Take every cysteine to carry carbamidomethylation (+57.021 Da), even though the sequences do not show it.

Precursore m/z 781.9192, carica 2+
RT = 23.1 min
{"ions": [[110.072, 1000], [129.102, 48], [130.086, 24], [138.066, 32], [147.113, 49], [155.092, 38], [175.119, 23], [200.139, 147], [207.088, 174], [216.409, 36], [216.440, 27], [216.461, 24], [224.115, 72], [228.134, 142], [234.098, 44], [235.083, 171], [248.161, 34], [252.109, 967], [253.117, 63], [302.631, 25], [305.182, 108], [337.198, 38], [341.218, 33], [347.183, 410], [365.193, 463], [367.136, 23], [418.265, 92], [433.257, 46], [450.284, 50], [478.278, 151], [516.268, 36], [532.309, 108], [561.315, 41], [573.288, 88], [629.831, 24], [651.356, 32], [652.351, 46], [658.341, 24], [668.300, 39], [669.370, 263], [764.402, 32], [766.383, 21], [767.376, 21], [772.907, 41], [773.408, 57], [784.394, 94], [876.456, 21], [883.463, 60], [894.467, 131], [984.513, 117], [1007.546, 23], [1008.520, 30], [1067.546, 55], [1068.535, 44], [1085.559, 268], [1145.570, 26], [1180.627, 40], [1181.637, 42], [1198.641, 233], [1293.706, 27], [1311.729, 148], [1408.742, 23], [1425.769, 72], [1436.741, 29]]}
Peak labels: 147.11 y1 +K; 248.16 y2 +T; 305.18 y3 +G; 418.27 y4 +L; 532.31 y5 +N; 669.37 y6 +H; 784.39 y7 +D; 883.46 y8 +V; 984.51 y9 +T; 1085.56 y10 +T; 1198.64 y11 +I; 1311.73 y12 +I; 1425.77 y13 +N; 252.11 b2 +HN; 365.19 b3 +I; 478.28 b4 +I; 894.47 b8; 516.27 b9^2 +H; 1145.57 b10 +N; 573.29 b10^2; 629.83 b11^2 +L; 658.34 b12^2 +G; 129.10 y1-H2O; 130.09 y1-NH3; 651.36 y6-H2O; 766.38 y7-H2O; 767.38 y7-NH3; 1067.55 y10-H2O; 1068.54 y10-NH3; 1180.63 y11-H2O; 1293.71 y12-H2O; 1408.74 y13-NH3; 234.10 b2-H2O; 235.08 b2-NH3; 347.18 b3-H2O; 561.32 b5-H2O; 876.46 b8-H2O; 224.12 a2; 337.20 a3; 450.28 a4; 772.91 parent-H2O^2; 773.41 parent-NH3^2; 200.14 internal NI-CO; 228.13 internal NI; 341.22 internal NII; 367.14 internal DHN; 110.07 Imm-H; 1181.64 y11-H2O iso1
Interpretation: HNIITTVDHNLGTK
Conf.: confident, 99%
PTMs: none | Chemical formula: C67H111N21O22 | Theoretical neutral mass: 1561.8213 Da | Matched intensity: 90% | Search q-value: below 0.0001 | Protein match: adenylate cyclase (EmuJ_001004700, A0A068YG79) | Position in protein: 1257-1270 | Organism: Echinococcus multilocularis | Order taken from the database: none

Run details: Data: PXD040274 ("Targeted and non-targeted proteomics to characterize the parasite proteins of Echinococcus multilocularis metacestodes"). The sample was sourced from Echinococcus multilocularis. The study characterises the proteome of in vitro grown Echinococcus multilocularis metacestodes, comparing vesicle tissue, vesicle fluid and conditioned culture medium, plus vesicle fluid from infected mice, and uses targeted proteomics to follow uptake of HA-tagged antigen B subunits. Sample details: material: metacestode vesicle tissue; method: nanoLC C18, Q Exactive, data-dependent label-free. The digestion used trypsin. Fragmentation = HCD.